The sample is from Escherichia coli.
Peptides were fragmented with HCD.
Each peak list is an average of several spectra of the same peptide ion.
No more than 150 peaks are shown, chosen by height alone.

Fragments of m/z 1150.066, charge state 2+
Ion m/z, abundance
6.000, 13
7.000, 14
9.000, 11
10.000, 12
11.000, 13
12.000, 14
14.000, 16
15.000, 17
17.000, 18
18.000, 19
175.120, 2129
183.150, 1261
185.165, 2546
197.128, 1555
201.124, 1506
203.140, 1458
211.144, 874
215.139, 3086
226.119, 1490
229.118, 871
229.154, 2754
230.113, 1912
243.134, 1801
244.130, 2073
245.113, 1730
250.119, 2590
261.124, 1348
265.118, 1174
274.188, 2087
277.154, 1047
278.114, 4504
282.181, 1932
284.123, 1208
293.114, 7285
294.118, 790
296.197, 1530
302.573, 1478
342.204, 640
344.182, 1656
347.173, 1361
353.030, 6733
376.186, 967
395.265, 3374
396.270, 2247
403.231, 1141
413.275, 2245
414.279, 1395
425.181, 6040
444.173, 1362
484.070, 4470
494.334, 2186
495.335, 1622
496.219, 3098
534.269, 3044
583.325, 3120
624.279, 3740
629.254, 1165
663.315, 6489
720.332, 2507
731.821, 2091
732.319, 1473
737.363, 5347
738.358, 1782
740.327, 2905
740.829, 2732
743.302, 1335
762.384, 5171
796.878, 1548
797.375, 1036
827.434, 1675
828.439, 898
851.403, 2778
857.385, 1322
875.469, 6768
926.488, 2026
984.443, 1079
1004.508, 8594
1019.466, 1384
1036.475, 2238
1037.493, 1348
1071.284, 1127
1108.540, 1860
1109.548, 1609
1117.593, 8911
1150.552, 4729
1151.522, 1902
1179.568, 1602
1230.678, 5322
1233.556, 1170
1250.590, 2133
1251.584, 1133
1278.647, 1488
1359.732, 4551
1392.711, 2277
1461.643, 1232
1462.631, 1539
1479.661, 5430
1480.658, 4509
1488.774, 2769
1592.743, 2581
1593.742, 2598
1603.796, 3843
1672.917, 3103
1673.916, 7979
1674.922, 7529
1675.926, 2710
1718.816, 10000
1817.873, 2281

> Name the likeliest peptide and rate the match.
{"NYFAQLNGQDVNDLYELVLA": "very strong"}

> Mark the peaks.
203.140 [y2] | 250.119 [a2] | 278.114 [b2] | 342.204 [internal ELV] | 347.173 [internal FAQ] | 425.181 [b3] | 444.173 [internal DVND] | 496.219 [b4] | 624.279 [b5] | 720.332 [b6-NH3] | 737.363 [b6] | 738.358 [b6 isotope] | 851.403 [b7] | 1019.466 [b9-NH3] | 1036.475 [b9] | 1037.493 [b9 isotope] | 1233.556 [b11-NH3] | 1250.590 [b11] | 1251.584 [b11 isotope] | 1461.643 [b13-H2O] | 1462.631 [b13-NH3] | 1479.661 [b13] | 1480.658 [b13 isotope] | 1592.743 [b14] | 1593.742 [b14 isotope]

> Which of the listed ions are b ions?
b2, b3, b4, b5, b6, b7, b9, b11, b13 and b14.

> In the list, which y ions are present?
y2.

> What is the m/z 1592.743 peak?
m/z: 1592.743 | Ion: b14 | Description: the first 14 residues (NYFAQLNGQDVNDL), charge 1+

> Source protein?
DNA-binding protein Fis (fis, P0A6R3), residues 37 to 56.